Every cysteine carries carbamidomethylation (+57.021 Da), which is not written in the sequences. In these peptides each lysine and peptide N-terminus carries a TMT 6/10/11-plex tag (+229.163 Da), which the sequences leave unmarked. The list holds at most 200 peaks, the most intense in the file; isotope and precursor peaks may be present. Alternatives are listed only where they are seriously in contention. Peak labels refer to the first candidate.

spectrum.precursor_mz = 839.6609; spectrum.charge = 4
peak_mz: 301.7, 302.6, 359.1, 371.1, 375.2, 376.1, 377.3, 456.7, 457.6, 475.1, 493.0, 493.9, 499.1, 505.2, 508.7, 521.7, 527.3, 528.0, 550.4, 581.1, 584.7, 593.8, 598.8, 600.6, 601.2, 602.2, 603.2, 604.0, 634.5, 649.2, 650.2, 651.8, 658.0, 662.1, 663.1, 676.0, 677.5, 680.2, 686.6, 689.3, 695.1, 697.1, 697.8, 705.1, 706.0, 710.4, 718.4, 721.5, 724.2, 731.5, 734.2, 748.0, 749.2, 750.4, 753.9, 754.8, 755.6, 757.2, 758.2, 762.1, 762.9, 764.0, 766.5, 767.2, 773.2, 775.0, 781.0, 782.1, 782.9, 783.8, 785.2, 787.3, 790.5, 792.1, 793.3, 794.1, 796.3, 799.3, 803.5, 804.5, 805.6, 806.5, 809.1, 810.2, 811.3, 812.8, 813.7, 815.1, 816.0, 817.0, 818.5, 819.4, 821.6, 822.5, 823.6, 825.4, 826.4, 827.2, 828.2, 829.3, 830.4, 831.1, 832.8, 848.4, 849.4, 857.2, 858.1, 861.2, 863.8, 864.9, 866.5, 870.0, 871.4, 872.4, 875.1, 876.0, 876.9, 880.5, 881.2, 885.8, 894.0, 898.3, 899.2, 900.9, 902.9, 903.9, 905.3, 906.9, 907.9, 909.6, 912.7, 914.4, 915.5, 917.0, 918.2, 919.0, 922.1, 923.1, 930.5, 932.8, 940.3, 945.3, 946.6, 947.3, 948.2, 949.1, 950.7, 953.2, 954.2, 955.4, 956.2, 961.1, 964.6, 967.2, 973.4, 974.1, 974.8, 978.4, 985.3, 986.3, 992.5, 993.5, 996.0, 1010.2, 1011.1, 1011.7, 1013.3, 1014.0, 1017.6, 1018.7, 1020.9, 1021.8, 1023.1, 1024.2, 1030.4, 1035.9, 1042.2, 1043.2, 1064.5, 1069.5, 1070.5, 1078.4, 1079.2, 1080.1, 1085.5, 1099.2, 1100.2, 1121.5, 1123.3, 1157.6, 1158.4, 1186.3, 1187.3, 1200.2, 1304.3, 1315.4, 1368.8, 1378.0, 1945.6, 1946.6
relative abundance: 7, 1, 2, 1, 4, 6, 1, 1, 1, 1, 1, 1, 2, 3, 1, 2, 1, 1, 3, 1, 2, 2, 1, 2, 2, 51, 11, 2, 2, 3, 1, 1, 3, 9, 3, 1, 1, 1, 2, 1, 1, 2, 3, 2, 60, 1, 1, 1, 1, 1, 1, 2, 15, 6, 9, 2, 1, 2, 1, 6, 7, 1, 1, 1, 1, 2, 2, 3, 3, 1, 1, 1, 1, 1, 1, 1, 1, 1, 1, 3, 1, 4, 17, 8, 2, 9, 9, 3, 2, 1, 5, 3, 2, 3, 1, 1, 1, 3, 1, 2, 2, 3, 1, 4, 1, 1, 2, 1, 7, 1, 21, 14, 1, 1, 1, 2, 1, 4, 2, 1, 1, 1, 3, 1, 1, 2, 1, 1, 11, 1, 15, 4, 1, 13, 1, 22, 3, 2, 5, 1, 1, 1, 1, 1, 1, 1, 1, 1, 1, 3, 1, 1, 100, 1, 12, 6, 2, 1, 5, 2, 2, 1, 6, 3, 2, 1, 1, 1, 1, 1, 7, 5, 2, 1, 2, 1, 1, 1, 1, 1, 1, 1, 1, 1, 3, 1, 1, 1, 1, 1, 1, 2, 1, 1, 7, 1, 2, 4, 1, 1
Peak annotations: y3++ (301.7); y4++ (375.2); y1+ (376.1); y2+ (505.2); y3+ (602.2); y3+ iso1 (603.2); y9++ (706.0); y4+ (749.2); y11++ (812.8); b5+ (815.1); b5+ iso1 (816.0); y12++ (848.4); b15++ (866.5); b16-H2O++ (907.9); y13++ (912.7); b6+ (914.4); b6+ iso1 (915.5); b16++ (917.0); b17-H2O++ (964.6); b17++ (973.4); b7+ (985.3); b7+ iso1 (986.3); y14++ (992.5); y15++ (1020.9); y16++ (1085.5)
Peptide call: EPTEEVAGGSEGCQATLPICQYFPEK
Est. probability: 99%
Modified residues: only the fixed ones
Formula: C140[13C]8H229N33[15N]2O49S2
Calculated monoisotopic mass: 3354.6154 Da
Precursor mass error: -0.3 ppm
Cleavages seen: 15 of 25
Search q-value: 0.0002
Source protein: Guanylate cyclase soluble subunit alpha-1 (Gucy1a1, Q9ERL9)
Location: 28-53
Protein's organism: Mus musculus

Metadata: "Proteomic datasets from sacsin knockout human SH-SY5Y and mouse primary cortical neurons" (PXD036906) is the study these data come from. Taxonomy: Mus musculus. Protease for the digest: trypsin. Method used for fragmentation: CID. Low-resolution MS/MS; allow 0.5 m/z on fragment masses.